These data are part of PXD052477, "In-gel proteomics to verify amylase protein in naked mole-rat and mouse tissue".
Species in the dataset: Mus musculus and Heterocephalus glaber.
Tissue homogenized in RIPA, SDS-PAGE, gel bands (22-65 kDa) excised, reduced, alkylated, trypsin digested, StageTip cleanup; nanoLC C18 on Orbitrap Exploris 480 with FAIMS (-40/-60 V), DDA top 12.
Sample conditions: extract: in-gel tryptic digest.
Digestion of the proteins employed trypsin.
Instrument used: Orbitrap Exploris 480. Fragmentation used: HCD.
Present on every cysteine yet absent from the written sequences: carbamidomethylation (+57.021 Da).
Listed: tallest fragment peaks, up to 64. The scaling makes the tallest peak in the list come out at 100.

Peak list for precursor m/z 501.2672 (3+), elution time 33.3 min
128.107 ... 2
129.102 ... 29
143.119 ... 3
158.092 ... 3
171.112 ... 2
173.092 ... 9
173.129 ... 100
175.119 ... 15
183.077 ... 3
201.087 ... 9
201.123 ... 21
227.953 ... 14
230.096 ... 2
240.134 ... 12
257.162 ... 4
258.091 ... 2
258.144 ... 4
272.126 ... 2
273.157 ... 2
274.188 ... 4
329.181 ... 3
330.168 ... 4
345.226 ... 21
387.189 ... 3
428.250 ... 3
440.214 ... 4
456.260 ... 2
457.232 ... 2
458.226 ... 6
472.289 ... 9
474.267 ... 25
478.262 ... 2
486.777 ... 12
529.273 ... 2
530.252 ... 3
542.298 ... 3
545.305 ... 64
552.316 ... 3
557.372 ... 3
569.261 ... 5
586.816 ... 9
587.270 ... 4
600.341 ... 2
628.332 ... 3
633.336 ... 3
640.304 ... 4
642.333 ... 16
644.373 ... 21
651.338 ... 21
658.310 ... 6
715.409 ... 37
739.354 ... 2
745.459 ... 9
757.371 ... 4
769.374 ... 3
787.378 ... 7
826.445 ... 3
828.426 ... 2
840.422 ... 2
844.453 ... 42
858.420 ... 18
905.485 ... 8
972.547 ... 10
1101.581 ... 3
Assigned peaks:
ion	m/z
y1+ +R	175.119
y2+ +V	274.188
y3+ +A	345.226
y4+ +E	474.267
y5+ +A	545.305
y5++	273.157
y6+ +V	644.373
y7+ +A	715.409
y8+ +E	844.453
y9+ +K	972.547
y9++	486.777
y10+ +E	1101.581
y11++ +A	586.816
y12++ +E	651.338
b2+ +SL	201.123
b3+ +E	330.168
b7+	787.378
b8+ +A	858.420
y1-NH3+	158.092
y2-NH3+	257.162
y4-H2O+	456.260
y8-H2O+	826.445
y9-NH3++	478.262
y10-H2O++	542.298
y12-H2O++	642.333
b7-H2O+	769.374
a2+	173.129
internal AV-CO	143.119
internal AV	171.112
internal EA-CO	173.092
internal EA-H2O	183.077
internal EA	201.087
internal EK-H2O	240.134
internal EK	258.144
internal AEA	272.126
internal AEK	329.181
internal EKE	387.189
internal KEAV	428.250
internal EAEK	458.226
Rank 1: SLEAEKEAVAEAVR - 99%
Mods: none; Mass error: +0.9 ppm; Matched intensity: 80%; Bonds covered: 12 of 13; Protein's organism: Mus musculus; Observed mass: 1500.780 Da; Residues whose order the peaks leave open: S1-L2